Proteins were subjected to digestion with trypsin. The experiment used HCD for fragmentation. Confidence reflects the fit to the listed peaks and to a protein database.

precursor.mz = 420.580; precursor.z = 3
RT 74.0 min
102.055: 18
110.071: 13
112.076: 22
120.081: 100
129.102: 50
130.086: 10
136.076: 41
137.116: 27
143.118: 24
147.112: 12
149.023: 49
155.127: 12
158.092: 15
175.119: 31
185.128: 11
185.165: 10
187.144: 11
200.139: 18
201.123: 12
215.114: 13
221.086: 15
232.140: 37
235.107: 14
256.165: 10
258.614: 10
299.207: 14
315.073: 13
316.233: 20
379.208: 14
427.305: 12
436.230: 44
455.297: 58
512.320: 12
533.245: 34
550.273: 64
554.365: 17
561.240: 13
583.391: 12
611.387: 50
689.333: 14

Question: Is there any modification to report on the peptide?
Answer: Yes. To report: acetylation on the N-terminus.

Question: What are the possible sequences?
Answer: (+42.01)-GKVKVGVNGFGR (99%)

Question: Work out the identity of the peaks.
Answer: 120.081: imm. F | 158.092: y(1)-NH3 | 175.119: y(1) | 200.139: a(2) | 215.114: y(2)-NH3 | 232.140: y(2) | 256.165: int VGV | 299.207: a(3) | 379.208: y(3) | 427.305: a(4) | 436.230: y(4) | 455.297: b(4) | 533.245: y(5)-NH3 | 550.273: y(5) | 554.365: b(5) | 583.391: a(6) | 611.387: b(6) | 689.333: y(7)-NH3

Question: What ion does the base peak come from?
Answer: Assignment for m/z 120.081: imm. F, i.e. the immonium ion of phenylalanine.

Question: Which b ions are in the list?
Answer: b4, b5 and b6.

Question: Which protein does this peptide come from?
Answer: Glyceraldehyde-3-phosphate dehydrogenase (GAPDH, P04406), residues 2 to 13.

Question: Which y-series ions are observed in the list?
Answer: y1, y2, y3, y4 and y5.